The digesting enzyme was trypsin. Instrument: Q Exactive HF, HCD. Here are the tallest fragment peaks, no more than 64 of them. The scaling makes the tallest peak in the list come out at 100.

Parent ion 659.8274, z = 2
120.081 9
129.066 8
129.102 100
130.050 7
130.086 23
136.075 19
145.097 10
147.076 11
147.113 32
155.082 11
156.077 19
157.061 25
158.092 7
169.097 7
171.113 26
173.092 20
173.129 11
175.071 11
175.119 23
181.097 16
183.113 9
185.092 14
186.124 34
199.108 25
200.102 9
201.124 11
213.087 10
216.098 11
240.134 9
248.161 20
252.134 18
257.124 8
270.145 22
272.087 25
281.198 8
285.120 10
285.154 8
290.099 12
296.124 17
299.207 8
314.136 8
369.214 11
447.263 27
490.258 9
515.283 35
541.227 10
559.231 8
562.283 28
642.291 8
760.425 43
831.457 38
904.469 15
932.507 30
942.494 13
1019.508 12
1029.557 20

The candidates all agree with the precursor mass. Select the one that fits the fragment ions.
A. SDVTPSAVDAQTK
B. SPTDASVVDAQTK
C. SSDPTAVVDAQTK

Candidate C: SSDPTAVVDAQTK. Matched b and y ions: 4 for A, 7 for B and 11 for C.

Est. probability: 99%
Peak assignments:
129.102  y1-H2O
130.086  y1-NH3
147.076  a2
147.113  y1
157.061  b2-H2O
175.071  b2
248.161  y2
252.134  PTA-H2O internal
270.145  PTA internal
272.087  b3-H2O
290.099  b3
296.124  DPT-H2O internal
314.136  DPT internal
369.214  PTAV internal
515.283  y10²⁺
541.227  b6-H2O
559.231  b6
562.283  y5
760.425  y7
831.457  y8
932.507  y9
1029.557  y10